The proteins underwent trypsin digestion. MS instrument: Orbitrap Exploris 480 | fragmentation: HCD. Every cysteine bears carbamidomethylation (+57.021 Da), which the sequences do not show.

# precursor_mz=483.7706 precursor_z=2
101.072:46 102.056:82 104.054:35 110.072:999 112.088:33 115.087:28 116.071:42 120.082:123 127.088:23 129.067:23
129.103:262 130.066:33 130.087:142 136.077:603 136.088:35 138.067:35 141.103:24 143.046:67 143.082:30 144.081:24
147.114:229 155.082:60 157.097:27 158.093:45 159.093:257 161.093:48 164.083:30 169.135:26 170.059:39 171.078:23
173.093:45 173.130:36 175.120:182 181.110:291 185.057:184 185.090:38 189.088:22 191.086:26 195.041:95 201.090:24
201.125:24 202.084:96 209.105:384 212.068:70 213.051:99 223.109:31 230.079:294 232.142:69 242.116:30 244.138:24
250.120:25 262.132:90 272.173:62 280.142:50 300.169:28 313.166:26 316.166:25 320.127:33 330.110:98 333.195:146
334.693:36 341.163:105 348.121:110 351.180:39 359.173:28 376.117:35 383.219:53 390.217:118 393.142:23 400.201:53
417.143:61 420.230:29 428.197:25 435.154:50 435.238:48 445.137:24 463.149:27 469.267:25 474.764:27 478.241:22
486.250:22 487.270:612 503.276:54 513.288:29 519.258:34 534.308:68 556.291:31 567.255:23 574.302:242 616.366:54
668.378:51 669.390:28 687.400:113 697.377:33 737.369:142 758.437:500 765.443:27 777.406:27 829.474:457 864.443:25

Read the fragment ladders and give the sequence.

A neutral mass of 965.527 Da follows from the precursor at m/z 483.7706 with charge 2+.

y ladder as read from the C-terminus, with water plus a proton (19.018) as the base:
y1 175.120: +156.102 = R
y? 503.276: +328.156 = an unread stretch
y? 616.366: +113.090 = L/I
y? 687.400: +71.034 = A
y? 758.437: +71.037 = A
y? 829.474: +71.037 = A
What is left from the last y ion to MH+: 137.06 = H

b ladder, read from the N-terminal end, beginning with a proton (1.007):
b2 209.105: +208.098 = possibly A + H (order not shown)
b3 280.142: +71.037 = A
b4 351.180: +71.038 = A

Result: HAAAL(328.156 Da)R, incomplete where a mass is shown. I and L are not distinguished.

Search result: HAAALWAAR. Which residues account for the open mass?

WAA accounts for the 328.156 gap (calc. 328.154).
Its calculated mass is 965.520 Da, and the precursor gives 965.527.

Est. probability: 99%
Peak assignments: imm H 110.072; imm R-NH3 112.088; y1-NH3 158.093; imm W 159.093; y1 175.120; a2 181.110; b2 209.105; b3-H2O 262.132; b3 280.142; y3-NH3 300.169; b4 351.180; prec-H2O 2+ 474.764; y4-NH3 486.250; y4 503.276; y5 616.366; y6 687.400; y7 758.437; y8 829.474
Probably mixed in: DNYSPGWK, charge 2, m/z 483.72; its peaks: y1 147.114; b2 230.079; y2 333.195; y3 390.217; b3 393.142; y4 487.270; y5 574.302; y6 737.369